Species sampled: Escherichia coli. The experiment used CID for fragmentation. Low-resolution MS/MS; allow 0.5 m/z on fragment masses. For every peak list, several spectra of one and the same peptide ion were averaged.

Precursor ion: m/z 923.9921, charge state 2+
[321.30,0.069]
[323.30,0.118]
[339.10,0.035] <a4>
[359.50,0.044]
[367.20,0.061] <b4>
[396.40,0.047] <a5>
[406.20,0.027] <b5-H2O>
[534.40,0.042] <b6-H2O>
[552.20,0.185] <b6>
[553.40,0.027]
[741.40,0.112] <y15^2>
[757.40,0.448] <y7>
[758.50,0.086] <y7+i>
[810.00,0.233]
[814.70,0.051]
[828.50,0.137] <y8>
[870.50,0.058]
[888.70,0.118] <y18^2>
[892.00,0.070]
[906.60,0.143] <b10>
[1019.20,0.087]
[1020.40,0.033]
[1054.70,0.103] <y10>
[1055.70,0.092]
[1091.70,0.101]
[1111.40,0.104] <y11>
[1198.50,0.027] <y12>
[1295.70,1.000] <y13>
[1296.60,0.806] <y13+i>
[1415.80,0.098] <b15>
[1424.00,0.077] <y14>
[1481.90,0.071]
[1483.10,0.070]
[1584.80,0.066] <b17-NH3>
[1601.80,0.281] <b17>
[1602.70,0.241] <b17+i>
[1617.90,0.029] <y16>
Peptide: ASAHGKPSGILAPVEADAR
Confidence: confident, 99%
Other possibilities: none found
Modifications: none
Chemical formula: C79H131N25O26
Explained intensity: 79%
Protein match: 5-keto-4-deoxy-D-glucarate aldolase (garL, P23522)
Location: 206-224
Taxon: Escherichia coli